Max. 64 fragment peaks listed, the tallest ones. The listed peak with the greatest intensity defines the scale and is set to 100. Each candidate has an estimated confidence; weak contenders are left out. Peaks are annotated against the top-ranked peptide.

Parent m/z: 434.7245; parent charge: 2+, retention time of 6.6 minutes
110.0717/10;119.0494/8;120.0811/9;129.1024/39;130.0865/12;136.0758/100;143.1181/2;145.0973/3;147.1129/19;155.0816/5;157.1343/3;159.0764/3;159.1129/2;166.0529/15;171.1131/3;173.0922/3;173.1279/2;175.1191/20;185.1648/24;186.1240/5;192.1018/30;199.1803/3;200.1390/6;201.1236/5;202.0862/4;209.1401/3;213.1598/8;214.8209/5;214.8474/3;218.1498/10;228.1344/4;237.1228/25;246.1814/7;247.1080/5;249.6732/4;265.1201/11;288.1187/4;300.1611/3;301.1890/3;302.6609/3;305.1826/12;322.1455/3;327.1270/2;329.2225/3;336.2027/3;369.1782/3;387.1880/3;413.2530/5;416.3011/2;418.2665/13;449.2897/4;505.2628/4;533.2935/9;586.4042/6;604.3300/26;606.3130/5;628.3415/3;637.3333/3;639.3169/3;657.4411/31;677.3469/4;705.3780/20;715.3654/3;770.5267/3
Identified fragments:
136.0758,immonium Y
129.1024,y1-H2O+
604.3300,y6+
237.1228,a2+
705.3780,y7+
147.1129,y1+
418.2665,y4+
305.1826,y3+
130.0865,y1-NH3+
265.1201,b2+
218.1498,y2+
533.2935,y5+
200.1390,y2-H2O+
155.0816,int. TA-H2O
201.1236,y2-NH3+
247.1080,b2-H2O+
288.1187,int. TAD
173.0922,int. TA
159.0764,int. SA
145.0973,int. TA-CO
387.1880,int. ADLS
Candidates:
  YTADLSAK [confident, 99%]
PTMs: none
Explained intensity: 55%
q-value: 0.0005
Protein match: Probable 6-phosphogluconolactonase (LOC100845033, A0A2K2CSK9)
Protein positions: 35-42

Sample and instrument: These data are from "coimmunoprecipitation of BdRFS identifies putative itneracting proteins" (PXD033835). The sample originates from Brachypodium distachyon. Co-IP eluates run briefly on 12.5% SDS-PAGE, excised as single band, reduced, alkylated, in-gel trypsin digested; nanoLC on C18 PepMap 25 cm, 30 min gradient; Q Exactive HF-X top-15 DDA with HCD. Recorded for this sample: material: leaf; health: healthy; extract: co-immunoprecipitation eluate, in-gel trypsin digest. The digestion used trypsin. Fragment ions were generated by HCD.